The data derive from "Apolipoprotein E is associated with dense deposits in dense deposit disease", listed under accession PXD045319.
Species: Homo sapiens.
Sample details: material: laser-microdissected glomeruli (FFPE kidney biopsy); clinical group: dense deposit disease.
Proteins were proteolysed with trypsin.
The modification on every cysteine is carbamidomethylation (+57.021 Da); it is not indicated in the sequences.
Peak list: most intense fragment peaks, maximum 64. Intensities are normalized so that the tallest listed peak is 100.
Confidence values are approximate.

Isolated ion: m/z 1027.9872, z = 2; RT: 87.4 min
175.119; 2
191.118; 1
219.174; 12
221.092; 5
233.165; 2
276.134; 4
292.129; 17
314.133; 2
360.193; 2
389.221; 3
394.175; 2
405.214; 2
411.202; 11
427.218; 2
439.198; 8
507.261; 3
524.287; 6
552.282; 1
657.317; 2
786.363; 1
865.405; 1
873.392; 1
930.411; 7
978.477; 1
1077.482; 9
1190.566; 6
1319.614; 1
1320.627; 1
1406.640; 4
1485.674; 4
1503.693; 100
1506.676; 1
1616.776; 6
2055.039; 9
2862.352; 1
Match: YGAFIPSELFGSEFFMGR [99%]
Modifications: none
Theoretical neutral mass: 2053.9608 Da
Precursor error: -0.5 ppm
Explained intensity: 85%
Bond coverage: 13 of 17
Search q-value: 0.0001
From protein: Cytosolic phospholipase A2 epsilon (PLA2G4E, Q3MJ16)
Location: 543-560
Order not shown by the fragments: Y1-G2, F14-G17
Fragment assignments:
m/z 1503.693: y13
m/z 292.129: b3
m/z 411.202: a4
m/z 1077.482: y9
m/z 439.198: b4
m/z 930.411: y8
m/z 1190.566: y10
m/z 1616.776: y14
m/z 524.287: a5
m/z 221.092: b2
m/z 1406.640: y12
m/z 1485.674: y13-H2O
m/z 276.134: int(GAF)
m/z 389.221: int(GAFI)
m/z 657.317: y5
m/z 175.119: y1
m/z 427.218: int(IPSE)
m/z 314.133: int(PSE)
m/z 405.214: int(LFGS)
m/z 1320.627: y11 isotope
m/z 873.392: y7
m/z 1319.614: y11
m/z 552.282: b5
m/z 865.405: b8
m/z 786.363: y6